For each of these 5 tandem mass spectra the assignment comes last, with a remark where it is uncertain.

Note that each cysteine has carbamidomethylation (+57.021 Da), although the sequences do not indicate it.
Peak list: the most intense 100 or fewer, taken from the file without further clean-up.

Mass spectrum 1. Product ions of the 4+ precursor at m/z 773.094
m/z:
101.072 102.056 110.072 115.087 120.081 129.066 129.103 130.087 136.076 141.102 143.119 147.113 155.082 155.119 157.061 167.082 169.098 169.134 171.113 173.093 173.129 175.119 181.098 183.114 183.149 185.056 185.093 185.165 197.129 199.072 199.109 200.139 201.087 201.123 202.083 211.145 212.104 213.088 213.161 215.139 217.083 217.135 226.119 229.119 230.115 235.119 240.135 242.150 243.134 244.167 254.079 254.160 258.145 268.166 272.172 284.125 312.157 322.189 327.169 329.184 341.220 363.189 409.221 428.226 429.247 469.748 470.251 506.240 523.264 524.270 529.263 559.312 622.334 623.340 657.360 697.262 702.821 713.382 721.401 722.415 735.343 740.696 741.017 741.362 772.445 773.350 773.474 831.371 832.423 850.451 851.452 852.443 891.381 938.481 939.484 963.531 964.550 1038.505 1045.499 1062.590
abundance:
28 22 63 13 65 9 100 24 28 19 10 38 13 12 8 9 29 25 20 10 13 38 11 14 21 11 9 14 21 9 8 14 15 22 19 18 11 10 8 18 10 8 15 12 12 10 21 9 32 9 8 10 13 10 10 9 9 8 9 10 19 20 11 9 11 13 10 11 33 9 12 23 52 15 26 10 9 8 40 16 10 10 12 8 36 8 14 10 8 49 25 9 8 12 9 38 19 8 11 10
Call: KAEEAKPDDDS(+79.97)GQDDDTQVLEVVNSFR isolated at M+2 (prob. 0.85) / KAEEAKPDDDSGQDDDT(+79.97)QVLEVVNSFR isolated at M+2 (prob. 0.15)
Protein match: Uncharacterized protein (NCU04813, Q7S6M2)
Residues: 56-82
Order not shown by the fragments: K1-A2, E4-A5, P7-Q18
Fragment matches for the leading candidate: Q immonium 101.072 | E immonium 102.056 | F immonium 120.081 | y1 175.119 | b2-NH3 183.114 | b2 200.139 | b3-NH3 312.157 | y2 322.189 | b3 329.184 | QVL internal 341.220 | y3 409.221 | y4-NH3 506.240 | y4 523.264 | y4 13C 524.270 | b5 529.263 | y5 622.334 | y5 13C 623.340 | b6 657.360 | y6 721.401 | y7 850.451 | y7 13C 851.452 | y8 963.531 | y9 1062.590

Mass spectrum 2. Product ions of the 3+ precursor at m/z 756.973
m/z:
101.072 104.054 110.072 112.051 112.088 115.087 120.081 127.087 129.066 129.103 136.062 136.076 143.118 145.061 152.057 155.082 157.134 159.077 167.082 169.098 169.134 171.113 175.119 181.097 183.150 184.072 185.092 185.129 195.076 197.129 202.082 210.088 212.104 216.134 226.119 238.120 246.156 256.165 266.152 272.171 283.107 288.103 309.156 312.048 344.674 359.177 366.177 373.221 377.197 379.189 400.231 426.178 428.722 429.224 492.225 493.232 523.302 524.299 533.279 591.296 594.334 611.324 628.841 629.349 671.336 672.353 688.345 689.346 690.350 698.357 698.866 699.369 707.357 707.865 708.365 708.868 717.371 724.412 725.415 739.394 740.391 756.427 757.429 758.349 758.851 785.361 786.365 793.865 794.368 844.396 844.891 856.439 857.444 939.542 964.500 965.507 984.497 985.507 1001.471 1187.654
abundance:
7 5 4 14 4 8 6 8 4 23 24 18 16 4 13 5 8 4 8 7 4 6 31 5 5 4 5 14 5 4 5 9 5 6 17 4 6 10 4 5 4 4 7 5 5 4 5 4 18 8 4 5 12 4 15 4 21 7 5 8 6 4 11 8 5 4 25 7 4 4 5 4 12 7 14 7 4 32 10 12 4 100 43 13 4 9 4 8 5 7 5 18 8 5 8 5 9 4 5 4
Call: GSSSNM(+15.99)YQGGGGSGAVS(+79.97)PVDMAR isolated at M+1 (prob. 0.90)
Protein match: SH3 domain-containing protein (NCU10905, A7UWG5)
Residues: 943-965
Order not shown by the fragments: G1-S2, S3-S17
Fragment matches: Q immonium 101.072 | M immonium 104.054 | R-NH3 immonium 112.088 | Y immonium 136.076 | b2 145.061 | y1 175.119 | GGS-H2O internal 184.072 | GGS internal 202.082 | y2 246.156 | y6++ 344.674 | y3 377.197 | y7-H3PO4++ 379.189 | y8-H3PO4++ 428.722 | y8-H3PO4++ 13C 429.224 | y4 492.225 | y4 13C 493.232 | y5 591.296 | y6 688.345 | y6 13C 689.346 | y6 13C2 690.350 | y8-H3PO4 856.439 | y8-H3PO4 13C 857.444 | y10-H3PO4 984.497 | y10-H3PO4 13C 985.507

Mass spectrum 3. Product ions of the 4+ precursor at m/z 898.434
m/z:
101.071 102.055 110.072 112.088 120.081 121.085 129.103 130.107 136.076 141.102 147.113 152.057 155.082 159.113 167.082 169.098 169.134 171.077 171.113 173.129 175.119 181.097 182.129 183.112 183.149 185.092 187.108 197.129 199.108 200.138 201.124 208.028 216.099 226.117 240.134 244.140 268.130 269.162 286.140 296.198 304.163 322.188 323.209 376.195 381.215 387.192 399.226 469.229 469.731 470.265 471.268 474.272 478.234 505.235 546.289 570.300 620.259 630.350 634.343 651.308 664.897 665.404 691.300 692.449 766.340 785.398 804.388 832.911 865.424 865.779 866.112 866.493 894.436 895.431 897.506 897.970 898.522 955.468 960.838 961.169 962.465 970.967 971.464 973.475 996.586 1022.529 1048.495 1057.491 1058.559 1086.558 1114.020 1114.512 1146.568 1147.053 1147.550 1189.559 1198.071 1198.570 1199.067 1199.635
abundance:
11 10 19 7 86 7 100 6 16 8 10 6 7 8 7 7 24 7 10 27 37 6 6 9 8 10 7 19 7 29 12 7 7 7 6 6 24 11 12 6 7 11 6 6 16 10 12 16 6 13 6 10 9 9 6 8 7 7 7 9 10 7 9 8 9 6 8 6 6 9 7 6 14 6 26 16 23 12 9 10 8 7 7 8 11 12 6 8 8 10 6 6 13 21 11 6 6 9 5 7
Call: RDNIASQTSILPVVEEAAEGRS(+79.97)STEQQVHNSR isolated at M+2 (prob. 0.25) / RDNIASQTSILPVVEEAAEGRSSTEQQVHNS(+79.97)R isolated at M+2 (prob. 0.25) / RDNIASQTSILPVVEEAAEGRSS(+79.97)TEQQVHNSR isolated at M+2 (prob. 0.20) / RDNIASQTSILPVVEEAAEGRSST(+79.97)EQQVHNSR isolated at M+2 (prob. 0.15)
Protein match: 1-phosphatidylinositol-4-phosphate 5-kinase (mss4, Q7S575)
Residues: 854-885
Fragment matches for the leading candidate: Q immonium 101.071 | E immonium 102.055 | H immonium 110.072 | R-NH3 immonium 112.088 | y1 175.119 | a2 244.140 | y3 376.195 | b9-H2O++ 478.234 | b5 570.300 | b7 785.398 | b9-H2O 955.468 | b9 973.475 | y19-H3PO4++ 1048.495 | a10 1058.559 | b10 1086.558 | y21-H3PO4++ 1146.568 | b11 1199.635

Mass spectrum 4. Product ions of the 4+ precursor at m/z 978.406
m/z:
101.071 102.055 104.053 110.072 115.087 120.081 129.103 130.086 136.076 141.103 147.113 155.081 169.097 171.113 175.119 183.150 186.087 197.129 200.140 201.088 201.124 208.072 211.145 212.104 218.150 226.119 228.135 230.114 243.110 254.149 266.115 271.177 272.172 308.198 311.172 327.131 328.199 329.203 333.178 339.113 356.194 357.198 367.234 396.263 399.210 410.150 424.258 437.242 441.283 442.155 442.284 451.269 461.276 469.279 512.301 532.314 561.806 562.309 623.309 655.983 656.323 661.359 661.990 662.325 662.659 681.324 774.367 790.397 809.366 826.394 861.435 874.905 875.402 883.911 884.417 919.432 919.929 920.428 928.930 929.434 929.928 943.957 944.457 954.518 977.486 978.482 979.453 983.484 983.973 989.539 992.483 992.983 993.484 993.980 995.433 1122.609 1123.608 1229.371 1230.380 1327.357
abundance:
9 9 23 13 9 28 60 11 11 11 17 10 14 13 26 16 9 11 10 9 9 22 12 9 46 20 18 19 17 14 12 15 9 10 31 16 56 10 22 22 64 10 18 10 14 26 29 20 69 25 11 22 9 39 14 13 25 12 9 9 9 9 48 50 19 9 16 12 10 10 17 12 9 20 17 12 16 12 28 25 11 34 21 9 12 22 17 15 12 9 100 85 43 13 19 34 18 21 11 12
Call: LGGAGLPGGDDEEDS(+79.97)DDDMPPLEGEGEADKAEEAKDAK isolated at M+1 (prob. 0.99)
Protein match: Heat shock protein 90-associated (hsp90a, F5HII2)
Residues: 169-206
Order not shown by the fragments: L1-G2, A4-G5, P7-M19, P21-E23, G24-D29
Fragment matches: E immonium 102.055 | M immonium 104.053 | y1-H2O 129.103 | y1-NH3 130.086 | y1 147.113 | b2 171.113 | GGA internal 186.087 | a3 200.140 | y2-NH3 201.124 | PGG internal 212.104 | y2 218.150 | b3 228.135 | GGAG internal 243.110 | PPL internal 308.198 | PGGD internal 327.131 | a5 328.199 | a5 13C 329.203 | y3 333.178 | b5 356.194 | b5 13C 357.198 | PPLE internal 437.242 | a6 441.283 | a6 13C 442.284 | b6-H2O 451.269 | y4 461.276 | b6 469.279 | y5 532.314 | PPLEGE internal 623.309 | y6 661.359 | y19+++ 661.990 | y19+++ 13C 662.325 | y19+++ 13C2 662.659 | y15++ 774.367 | y7 790.397 | y8 861.435 | y18++ 943.957 | y18++ 13C 944.457 | y19-H2O++ 983.484 | y19-NH3++ 983.973 | y9 989.539 | y19++ 992.483 | y19++ 13C 992.983 | y19++ 13C2 993.484 | y19++ 13C3 993.980

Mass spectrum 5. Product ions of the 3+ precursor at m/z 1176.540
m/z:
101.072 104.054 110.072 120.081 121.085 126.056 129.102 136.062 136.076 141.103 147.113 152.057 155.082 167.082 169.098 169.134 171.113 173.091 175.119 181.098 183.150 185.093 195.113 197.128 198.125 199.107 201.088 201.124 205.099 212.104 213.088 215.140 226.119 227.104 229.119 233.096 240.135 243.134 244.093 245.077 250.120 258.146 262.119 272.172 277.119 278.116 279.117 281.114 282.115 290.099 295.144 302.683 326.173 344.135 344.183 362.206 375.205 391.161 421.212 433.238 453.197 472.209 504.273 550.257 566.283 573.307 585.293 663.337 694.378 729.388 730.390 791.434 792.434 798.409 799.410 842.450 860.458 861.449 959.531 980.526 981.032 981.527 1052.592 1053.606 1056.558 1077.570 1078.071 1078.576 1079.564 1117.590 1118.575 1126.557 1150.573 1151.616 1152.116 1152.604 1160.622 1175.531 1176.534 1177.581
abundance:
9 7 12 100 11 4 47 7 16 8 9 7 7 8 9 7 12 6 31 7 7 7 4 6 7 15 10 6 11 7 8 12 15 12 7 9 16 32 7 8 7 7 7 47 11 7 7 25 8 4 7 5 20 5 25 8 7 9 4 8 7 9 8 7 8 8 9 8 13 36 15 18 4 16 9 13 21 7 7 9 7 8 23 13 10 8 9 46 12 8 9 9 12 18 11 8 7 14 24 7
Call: FEKLEEEY(+79.97)NADMDDLGSVSGVSAVSTVQGNVR isolated at M+2 (prob. 0.40) / FEKLEEEYNADMDDLGS(+79.97)VSGVSAVSTVQGNVR isolated at M+2 (prob. 0.05) / anything else (prob. 0.55)
Fragment matches for the leading candidate: Q immonium 101.072 | M immonium 104.054 | F immonium 120.081 | F immonium 13C 121.085 | Y immonium 136.076 | y1 175.119 | b2 277.119 | y5 573.307 | y8-H2O 842.450 | y8 860.458 | y9 959.531 | y11 1117.590

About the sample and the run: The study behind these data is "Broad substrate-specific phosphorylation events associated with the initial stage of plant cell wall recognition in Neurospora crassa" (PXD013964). Sample organism: Neurospora crassa. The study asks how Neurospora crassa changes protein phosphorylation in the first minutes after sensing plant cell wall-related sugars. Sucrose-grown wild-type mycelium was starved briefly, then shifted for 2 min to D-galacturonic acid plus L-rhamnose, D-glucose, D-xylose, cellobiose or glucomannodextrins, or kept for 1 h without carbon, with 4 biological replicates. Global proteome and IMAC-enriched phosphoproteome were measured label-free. Recorded for this sample: strain: FGSC 2489; genotype: wild type; medium: Vogel's salts, pre-grown on 2% sucrose; treatment: D-glucose; dose: 2 mM; time: 2 minute; extract: IMAC phosphopeptide enrichment. Proteolytic enzyme: trypsin. Instrument of acquisition: Q Exactive.